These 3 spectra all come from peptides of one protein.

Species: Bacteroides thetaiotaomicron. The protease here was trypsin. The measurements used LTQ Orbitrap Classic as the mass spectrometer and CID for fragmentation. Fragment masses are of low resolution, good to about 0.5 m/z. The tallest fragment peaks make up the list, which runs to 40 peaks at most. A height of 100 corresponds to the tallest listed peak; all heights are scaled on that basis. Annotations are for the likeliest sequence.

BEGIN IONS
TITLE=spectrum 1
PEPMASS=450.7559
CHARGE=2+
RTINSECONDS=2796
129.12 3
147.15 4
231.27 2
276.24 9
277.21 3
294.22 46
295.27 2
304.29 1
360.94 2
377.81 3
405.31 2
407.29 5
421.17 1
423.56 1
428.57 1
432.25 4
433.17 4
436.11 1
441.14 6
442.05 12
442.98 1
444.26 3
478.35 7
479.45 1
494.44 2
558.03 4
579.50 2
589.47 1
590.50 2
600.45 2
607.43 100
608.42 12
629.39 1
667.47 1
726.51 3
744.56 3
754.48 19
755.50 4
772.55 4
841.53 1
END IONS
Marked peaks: {"y1": 147.15, "b2-H2O or y2-H2O": 276.24, "y2 or b2": 294.22, "b6(2+)": 377.81, "b3": 407.29, "precursor-H2O(2+)": 442.05, "b4": 478.35, "b4 M+1": 479.45, "a5": 579.50, "y5": 607.43, "y5 M+1": 608.42, "y6": 744.56, "b6": 754.48, "b6 M+1": 755.50}
Interpretation: RHLAEFK - 0.99

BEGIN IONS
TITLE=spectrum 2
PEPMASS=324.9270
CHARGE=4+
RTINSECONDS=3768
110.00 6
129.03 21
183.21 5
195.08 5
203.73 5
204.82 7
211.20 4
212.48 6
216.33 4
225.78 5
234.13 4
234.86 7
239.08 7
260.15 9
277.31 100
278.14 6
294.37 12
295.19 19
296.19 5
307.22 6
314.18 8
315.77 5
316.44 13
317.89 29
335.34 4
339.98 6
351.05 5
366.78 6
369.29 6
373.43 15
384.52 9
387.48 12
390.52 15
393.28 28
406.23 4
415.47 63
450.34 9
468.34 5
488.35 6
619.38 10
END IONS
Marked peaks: {"y1-H2O": 129.03, "a2": 211.20, "b2": 239.08, "y7(3+) or y2-NH3": 277.31, "y2": 294.37, "y6(2+)": 366.78, "b10(3+)": 384.52, "y10(3+)": 387.48, "y7(2+)": 415.47, "b4-H2O": 450.34, "b4": 468.34, "y4": 488.35, "y5": 619.38}
Interpretation: HTTKPLMGHFK - 0.99

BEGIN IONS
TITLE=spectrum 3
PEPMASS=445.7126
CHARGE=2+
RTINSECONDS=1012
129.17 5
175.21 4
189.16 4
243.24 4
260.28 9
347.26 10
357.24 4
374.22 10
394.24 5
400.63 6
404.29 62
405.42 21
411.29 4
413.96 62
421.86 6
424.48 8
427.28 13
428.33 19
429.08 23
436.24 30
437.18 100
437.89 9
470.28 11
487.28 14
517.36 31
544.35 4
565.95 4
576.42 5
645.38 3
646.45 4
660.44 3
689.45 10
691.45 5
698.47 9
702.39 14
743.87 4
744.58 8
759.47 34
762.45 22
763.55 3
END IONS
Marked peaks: {"y1": 175.21, "b2": 189.16, "y3": 347.26, "b4-NH3": 357.24, "b4": 374.22, "y4": 404.29, "y4 M+1": 405.42, "precursor-H2O(2+)": 437.18, "b5-NH3": 470.28, "b5": 487.28, "y5": 517.36, "b6": 544.35, "y6": 645.38, "y7": 702.39, "y8": 759.47}
Interpretation: MGGQLGGDR - 0.99

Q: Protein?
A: Large ribosomal subunit protein uL3 (rplC, Q8A476).

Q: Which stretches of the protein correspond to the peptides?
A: HTTKPLMGHFK (59-69), RHLAEFK (77-83), MGGQLGGDR (161-169).

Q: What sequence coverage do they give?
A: Sequence coverage: 27/205 residues, 13%.